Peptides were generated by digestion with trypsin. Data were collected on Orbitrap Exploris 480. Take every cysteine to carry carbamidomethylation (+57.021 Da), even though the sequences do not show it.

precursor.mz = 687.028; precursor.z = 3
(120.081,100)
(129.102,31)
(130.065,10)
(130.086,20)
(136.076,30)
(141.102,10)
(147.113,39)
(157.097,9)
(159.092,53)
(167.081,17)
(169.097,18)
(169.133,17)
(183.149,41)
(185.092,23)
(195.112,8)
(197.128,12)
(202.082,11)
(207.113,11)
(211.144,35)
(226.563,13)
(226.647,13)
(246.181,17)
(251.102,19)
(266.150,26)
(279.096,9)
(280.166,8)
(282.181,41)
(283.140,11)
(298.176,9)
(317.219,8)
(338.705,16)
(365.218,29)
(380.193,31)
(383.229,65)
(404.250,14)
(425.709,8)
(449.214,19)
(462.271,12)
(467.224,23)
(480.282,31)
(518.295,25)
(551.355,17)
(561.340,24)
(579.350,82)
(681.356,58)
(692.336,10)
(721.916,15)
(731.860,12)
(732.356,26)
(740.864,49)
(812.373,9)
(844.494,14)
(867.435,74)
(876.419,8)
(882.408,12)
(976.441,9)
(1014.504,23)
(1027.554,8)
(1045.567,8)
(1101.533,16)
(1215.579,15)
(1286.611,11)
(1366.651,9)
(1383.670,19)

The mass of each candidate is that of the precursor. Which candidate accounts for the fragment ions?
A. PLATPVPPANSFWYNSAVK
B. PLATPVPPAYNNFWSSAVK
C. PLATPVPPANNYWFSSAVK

PLATPVPPANSFWYNSAVK, labeled A.

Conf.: almost certain, 99%
Ion assignments:
* 120.081 = imm F
* 129.102 = y1-H2O
* 130.086 = y1-NH3
* 136.076 = imm Y
* 141.102 = int. PA-CO
* 147.113 = y1
* 159.092 = imm W
* 169.097 = int. PA
* 169.133 = int. PV-CO
* 183.149 = a2
* 195.112 = int. PP
* 197.128 = int. PV
* 202.082 = int. NS
* 211.144 = b2
* 246.181 = y2
* 266.150 = int. PPA
* 280.166 = int. TPV-H2O
* 282.181 = b3
* 283.140 = int. PAN
* 298.176 = int. TPV
* 317.219 = y3
* 365.218 = b4-H2O
* 380.193 = int. PPAN
* 383.229 = b4
* 404.250 = y4
* 425.709 = y7-NH3++
* 462.271 = b5-H2O
* 467.224 = int. PPANS
* 480.282 = b5
* 518.295 = y5
* 551.355 = a6
* 561.340 = b6-H2O
* 579.350 = b6
* 681.356 = y6
* 692.336 = y12++
* 731.860 = y13-H2O++
* 732.356 = y13-NH3++
* 740.864 = y13++
* 844.494 = b9
* 867.435 = y7
* 1014.504 = y8
* 1027.554 = b11-H2O
* 1045.567 = b11
* 1101.533 = y9
* 1215.579 = y10
* 1286.611 = y11
* 1366.651 = y12-NH3
* 1383.670 = y12